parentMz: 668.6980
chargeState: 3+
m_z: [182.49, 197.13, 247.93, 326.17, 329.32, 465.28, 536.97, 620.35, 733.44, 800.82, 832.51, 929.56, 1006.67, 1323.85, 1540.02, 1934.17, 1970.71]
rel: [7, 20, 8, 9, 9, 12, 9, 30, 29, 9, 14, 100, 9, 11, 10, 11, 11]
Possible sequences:
1. TDSSIFPDLVPVLGIFQR: about even, 60%
Neutral mass: 2003.072 Da
Assignments:
m/z 197.13: int VP
m/z 326.17: int PDL
m/z 465.28: y8^2
m/z 620.35: y5
m/z 733.44: y6
m/z 832.51: y7
m/z 929.56: y8

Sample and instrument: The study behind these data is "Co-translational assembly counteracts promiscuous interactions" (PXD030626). Material from Saccharomyces cerevisiae was analysed. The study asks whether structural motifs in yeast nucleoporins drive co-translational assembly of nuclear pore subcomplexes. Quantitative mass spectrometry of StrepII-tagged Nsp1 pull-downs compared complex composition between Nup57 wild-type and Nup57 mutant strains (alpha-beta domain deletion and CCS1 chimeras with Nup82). The sample: material: affinity pull-down eluate. Protein digestion was performed with trypsin. Acquisition was done on Orbitrap Fusion Lumos. Fragments with a clear isotope pattern were recalculated as singly charged ions.